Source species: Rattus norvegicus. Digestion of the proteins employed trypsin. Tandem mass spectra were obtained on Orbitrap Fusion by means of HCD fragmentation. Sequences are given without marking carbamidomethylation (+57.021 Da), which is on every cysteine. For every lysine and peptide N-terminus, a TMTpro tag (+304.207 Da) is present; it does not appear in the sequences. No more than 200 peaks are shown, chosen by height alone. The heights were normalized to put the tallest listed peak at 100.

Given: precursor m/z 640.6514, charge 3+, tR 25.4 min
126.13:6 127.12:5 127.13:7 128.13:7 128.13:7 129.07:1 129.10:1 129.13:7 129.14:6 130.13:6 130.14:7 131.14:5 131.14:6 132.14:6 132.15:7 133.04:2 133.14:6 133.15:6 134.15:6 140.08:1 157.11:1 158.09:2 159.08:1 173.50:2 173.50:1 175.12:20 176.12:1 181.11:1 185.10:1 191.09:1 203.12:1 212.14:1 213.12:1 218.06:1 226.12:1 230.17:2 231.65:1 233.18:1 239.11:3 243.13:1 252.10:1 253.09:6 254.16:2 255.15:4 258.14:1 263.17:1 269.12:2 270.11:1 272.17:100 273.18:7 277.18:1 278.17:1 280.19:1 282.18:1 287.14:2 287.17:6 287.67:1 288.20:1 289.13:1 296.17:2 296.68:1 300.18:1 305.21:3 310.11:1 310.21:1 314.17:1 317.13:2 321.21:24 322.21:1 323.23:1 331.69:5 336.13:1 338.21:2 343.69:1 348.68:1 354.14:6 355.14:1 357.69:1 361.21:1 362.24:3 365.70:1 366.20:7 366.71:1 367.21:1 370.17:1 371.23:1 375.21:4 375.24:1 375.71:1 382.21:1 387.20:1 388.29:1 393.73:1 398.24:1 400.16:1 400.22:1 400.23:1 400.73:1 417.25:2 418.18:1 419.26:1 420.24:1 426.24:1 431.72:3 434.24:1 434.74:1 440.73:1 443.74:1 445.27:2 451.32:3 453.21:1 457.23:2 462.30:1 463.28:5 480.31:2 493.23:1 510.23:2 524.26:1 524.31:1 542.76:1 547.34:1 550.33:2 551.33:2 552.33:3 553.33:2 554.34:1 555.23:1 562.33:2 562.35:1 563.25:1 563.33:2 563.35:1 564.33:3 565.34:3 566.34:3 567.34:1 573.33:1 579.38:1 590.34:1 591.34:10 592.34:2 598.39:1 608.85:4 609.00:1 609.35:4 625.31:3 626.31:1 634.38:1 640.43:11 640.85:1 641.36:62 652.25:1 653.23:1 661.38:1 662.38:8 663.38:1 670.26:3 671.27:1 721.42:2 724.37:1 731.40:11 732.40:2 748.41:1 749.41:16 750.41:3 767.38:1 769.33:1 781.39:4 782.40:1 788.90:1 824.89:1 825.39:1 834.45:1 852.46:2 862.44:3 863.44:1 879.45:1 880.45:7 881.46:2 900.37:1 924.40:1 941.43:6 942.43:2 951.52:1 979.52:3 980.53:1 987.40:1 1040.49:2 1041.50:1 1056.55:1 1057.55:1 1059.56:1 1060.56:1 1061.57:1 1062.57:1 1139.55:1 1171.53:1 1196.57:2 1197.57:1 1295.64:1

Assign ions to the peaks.
| m/z | ion |
|---|---|
| 175.12 | y(1) |
| 272.17 | y(2) |
| 387.20 | y(3) |
| 524.26 | y(4) |
| 625.31 | y(5) |
| 724.37 | y(6) |
| 781.39 | y(7) |
| 941.43 | y(8) |
| 1040.49 | y(9) |
| 1171.53 | y(10) |
| 362.24 | b(1) |
| 463.28 | b(2) |
| 591.34 | b(3) |
| 662.38 | b(4) |
| 749.41 | b(5) |
| 880.45 | b(6) |
| 979.52 | b(7) |
| 1139.55 | b(8) |
| 1196.57 | b(9) |
| 1295.64 | b(10) |
| 767.38 | b(12)^2+ |
| 824.89 | b(13)^2+ |
| 157.11 | y(1)-H2O |
| 158.09 | y(1)-NH3 |
| 254.16 | y(2)-H2O |
| 255.15 | y(2)-NH3 |
| 370.17 | y(3)-NH3 |
| 924.40 | y(8)-NH3 |
| 445.27 | b(2)-H2O |
| 573.33 | b(3)-H2O |
| 731.40 | b(5)-H2O |
| 862.44 | b(6)-H2O |
| 563.35 | a(3) |
| 634.38 | a(4) |
| 721.42 | a(5) |
| 852.46 | a(6) |
| 951.52 | a(7) |
| 159.08 | internal AS |
| 218.06 | internal CG |
| 239.11 | internal TH |
| 253.09 | internal HD |
| 258.14 | internal GVT |
| 269.12 | internal QAS-H2O |
| 287.14 | internal QAS |
| 317.13 | internal VCG |
| 336.13 | internal THD-H2O |
| 354.14 | internal THD |
| 418.18 | internal QASM |
| 453.21 | internal VTHD |
| 133.04 | imm. C(cam) |
| 305.21 | intact tag |
| 126.13 | reporter |
| 127.12 | reporter |
| 127.13 | reporter |
| 128.13 | reporter |
| 128.13 | reporter |
| 129.13 | reporter |
| 129.14 | reporter |
| 130.13 | reporter |
| 130.14 | reporter |
| 131.14 | reporter |
| 131.14 | reporter |
| 132.14 | reporter |
| 132.15 | reporter |
| 133.14 | reporter |
| 133.15 | reporter |
| 134.15 | reporter |
| 176.12 | y(1) isotope |
| 273.18 | y(2) isotope |
| 355.14 | internal THD isotope |
| 592.34 | b(3) isotope |
| 626.31 | y(5) isotope |
| 663.38 | b(4) isotope |
| 732.40 | b(5)-H2O isotope |
| 750.41 | b(5) isotope |
| 782.40 | y(7) isotope |
| 825.39 | b(13)^2+ isotope |
| 863.44 | b(6)-H2O isotope |
| 881.46 | b(6) isotope |
| 942.43 | y(8) isotope |
| 980.53 | b(7) isotope |
| 1041.50 | y(9) isotope |
| 1197.57 | b(9) isotope |

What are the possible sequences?
  GTQASMVCGVTHDPR - 99%

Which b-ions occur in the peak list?
b1, b2, b3, b4, b5, b6, b7, b8, b9, b10, b12 and b13.

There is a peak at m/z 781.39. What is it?
The ion observed at m/z 781.39 is y(7). It represents the last 7 residues (GVTHDPR), charge 1+.